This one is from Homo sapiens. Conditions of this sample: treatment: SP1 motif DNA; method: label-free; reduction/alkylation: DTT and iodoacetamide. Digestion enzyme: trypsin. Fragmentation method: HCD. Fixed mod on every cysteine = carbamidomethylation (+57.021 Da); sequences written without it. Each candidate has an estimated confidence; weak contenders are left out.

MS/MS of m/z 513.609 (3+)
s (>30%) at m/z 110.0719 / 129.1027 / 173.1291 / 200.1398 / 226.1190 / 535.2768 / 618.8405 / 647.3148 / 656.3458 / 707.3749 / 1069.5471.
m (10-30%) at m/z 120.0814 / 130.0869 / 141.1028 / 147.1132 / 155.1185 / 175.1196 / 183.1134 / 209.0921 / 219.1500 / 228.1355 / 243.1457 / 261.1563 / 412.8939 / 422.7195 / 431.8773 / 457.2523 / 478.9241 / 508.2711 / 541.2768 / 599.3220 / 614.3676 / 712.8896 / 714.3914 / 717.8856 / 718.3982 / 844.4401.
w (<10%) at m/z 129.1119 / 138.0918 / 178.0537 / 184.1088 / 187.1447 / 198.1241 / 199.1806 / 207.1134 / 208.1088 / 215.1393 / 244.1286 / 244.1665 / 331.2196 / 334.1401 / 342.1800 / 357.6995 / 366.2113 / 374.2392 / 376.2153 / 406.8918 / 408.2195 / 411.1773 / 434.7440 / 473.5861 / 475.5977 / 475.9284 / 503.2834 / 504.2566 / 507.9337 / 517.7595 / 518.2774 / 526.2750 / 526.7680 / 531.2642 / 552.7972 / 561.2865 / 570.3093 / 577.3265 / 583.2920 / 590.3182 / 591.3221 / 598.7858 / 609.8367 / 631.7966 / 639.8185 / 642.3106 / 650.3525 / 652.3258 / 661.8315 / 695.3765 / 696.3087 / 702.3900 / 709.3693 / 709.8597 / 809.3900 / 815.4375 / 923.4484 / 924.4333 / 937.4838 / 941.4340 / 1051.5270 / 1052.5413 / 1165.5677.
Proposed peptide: NLNKPQHGFELNK
ID confidence: 99%
Modified residues: none
Bond coverage: 11 of 12
Protein: Methylcytosine dioxygenase TET1 (TET1, Q8NFU7)
Residues: 2053-2065
Measured neutral mass: 1537.805 Da
Identified fragments:
- 110.0719: immonium H
- 120.0814: immonium F
- 129.1027: y1-H2O
- 130.0869: y1-NH3
- 147.1132: y1
- 198.1241: int PQ-CO
- 200.1398: a2
- 226.1190: int PQ
- 228.1355: b2
- 243.1457: y2-H2O
- 244.1286: y2-NH3
- 261.1563: y2
- 334.1401: int GFE
- 342.1800: b3
- 374.2392: y3
- 422.7195: y7^2
- 475.5977: y12^3
- 475.9284: y12^3 13C
- 503.2834: y4
- 507.9337: p-NH3^3
- 526.2750: y9-H2O^2
- 526.7680: y9-NH3^2
- 535.2768: y9^2
- 583.2920: b10^2
- 590.3182: y10-H2O^2
- 599.3220: y10^2
- 650.3525: y5
- 656.3458: y11^2
- 695.3765: b6
- 696.3087: int PQHGFE
- 707.3749: y6
- 712.8896: y12^2
- 844.4401: y7
- 1051.5270: y9-H2O
- 1069.5471: y9
- 1165.5677: b10